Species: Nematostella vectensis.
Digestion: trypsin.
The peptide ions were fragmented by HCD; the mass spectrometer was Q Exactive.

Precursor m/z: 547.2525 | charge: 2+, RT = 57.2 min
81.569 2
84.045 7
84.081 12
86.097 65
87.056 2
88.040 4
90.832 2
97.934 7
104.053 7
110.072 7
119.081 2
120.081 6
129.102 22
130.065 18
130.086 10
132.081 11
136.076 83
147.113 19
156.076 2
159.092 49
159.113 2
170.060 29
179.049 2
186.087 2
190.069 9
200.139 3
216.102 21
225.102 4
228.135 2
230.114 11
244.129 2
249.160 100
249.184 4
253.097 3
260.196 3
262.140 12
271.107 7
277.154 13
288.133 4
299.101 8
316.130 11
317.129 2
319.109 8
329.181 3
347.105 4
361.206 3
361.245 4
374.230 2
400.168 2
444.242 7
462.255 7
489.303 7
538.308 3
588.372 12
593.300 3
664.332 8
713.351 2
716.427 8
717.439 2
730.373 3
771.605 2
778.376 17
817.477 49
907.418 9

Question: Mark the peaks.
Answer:
147.113 y1
262.140 y2
361.206 y3
462.255 y4
593.300 y5
664.332 y6
778.376 y7
907.418 y8
316.130 b2
129.102 y1-H2O
130.086 y1-NH3
244.129 y2-H2O
444.242 y4-H2O
288.133 a2
317.129 internal-NAM
84.045 E-H2O immonium
84.081 K-NH3 immonium
87.056 N immonium
88.040 D immonium
104.053 M immonium
159.092 W immonium

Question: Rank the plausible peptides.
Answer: WENAMTVDK, 99%

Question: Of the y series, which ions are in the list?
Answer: y1, y2, y3, y4, y5, y6, y7 and y8.

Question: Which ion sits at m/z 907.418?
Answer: m/z 907.418 is y8: the last 8 residues (ENAMTVDK), charge 1+.

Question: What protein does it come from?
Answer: alpha-L-fucosidase (NEMVEDRAFT_v1g198796, A7RLD1), residues 283 to 291.

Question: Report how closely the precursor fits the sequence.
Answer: By calculation the m/z is 547.2528, which means an error of -0.5 ppm.